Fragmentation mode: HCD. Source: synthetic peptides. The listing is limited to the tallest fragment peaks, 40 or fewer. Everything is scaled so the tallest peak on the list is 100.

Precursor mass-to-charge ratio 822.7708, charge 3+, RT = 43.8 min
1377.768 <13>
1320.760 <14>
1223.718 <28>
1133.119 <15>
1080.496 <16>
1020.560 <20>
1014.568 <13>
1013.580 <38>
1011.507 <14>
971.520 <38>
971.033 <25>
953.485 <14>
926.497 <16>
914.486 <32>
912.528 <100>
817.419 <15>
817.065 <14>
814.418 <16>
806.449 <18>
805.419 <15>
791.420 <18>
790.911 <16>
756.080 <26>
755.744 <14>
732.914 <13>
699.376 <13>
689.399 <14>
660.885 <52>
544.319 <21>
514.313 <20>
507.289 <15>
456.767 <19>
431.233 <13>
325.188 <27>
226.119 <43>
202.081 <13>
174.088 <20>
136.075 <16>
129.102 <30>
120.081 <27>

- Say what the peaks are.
  514.31 = y5+, 912.53 = y9+, 456.77 = y9++, 1013.58 = y10+ +T, 507.29 = y10++, 1223.72 = y12+ +PL, 1320.76 = y13+ +P, 660.89 = y13++, 1377.77 = y14+ +G, 689.40 = y14++, 732.91 = y15++ +S, 806.45 = y16++ +F, 914.49 = y18++ +SE, 971.03 = y19++ +L, 1020.56 = y20++ +V, 1133.12 = y22++ +PQ, 755.74 = y22+++, 202.08 = b2+ +NS, 129.10 = y1-H2O+, 174.09 = a2+, 226.12 = internal PQ, 325.19 = internal PQV, 120.08 = F immonium, 756.08 = y22+++ 13C

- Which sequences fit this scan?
  NSPQVLSEFSGPPLTPTTVGGPRK
ID confidence: 99%